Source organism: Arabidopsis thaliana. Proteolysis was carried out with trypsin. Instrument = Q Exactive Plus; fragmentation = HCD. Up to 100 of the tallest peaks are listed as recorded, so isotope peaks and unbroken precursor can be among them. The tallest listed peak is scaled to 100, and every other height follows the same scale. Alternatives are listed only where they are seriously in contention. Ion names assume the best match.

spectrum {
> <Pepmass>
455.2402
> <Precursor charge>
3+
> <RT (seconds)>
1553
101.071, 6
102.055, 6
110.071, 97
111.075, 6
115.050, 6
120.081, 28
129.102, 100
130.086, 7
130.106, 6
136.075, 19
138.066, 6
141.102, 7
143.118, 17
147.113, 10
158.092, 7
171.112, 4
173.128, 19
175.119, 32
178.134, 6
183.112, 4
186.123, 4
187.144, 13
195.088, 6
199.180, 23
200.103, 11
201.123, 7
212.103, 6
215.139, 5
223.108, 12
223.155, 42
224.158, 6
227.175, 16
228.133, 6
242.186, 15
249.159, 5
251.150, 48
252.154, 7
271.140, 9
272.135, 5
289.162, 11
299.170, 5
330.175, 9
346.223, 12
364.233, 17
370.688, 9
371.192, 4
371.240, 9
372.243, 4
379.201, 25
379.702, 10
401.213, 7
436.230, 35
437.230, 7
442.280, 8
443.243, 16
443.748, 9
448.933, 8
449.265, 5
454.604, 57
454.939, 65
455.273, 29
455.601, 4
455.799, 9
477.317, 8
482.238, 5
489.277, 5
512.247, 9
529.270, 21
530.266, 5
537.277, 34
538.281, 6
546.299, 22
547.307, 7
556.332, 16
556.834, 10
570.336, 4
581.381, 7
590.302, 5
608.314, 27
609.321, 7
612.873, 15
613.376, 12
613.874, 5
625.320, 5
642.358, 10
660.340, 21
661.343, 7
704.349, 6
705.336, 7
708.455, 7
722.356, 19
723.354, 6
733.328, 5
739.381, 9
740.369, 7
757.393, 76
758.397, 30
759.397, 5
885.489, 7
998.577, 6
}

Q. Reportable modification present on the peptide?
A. Yes, this peptide carries a diglycine remnant of ubiquitin on K2.

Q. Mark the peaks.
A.
175.119	y1 +R
289.162	y2 +N
436.230	y3 +F
537.277	y4 +T
608.314	y5 +A
722.356	y6 +N
330.175	b2 +SK[GG]
401.213	b3 +A
529.270	b4 +Q
642.358	b5 +I
158.092	y1-NH3
272.135	y2-NH3
590.302	y5-H2O
704.349	y6-H2O
705.336	y6-NH3
512.247	b4-NH3
299.170	int INA
101.071	Imm-Q
120.081	Imm-F
437.230	y3 iso1
538.281	y4 iso1
609.321	y5 iso1
723.354	y6 iso1

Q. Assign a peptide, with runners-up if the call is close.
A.
- SK[GG]AQINATFNR (99%)
Likely interfering peptide: HLILKPNGSNLR, 3+, precursor 454.61. Ions: b2 251.150, b3 364.233, b4 477.317, y4 489.277, y5 546.299, y6 660.340, y7 757.393, y8 885.489, y9 998.577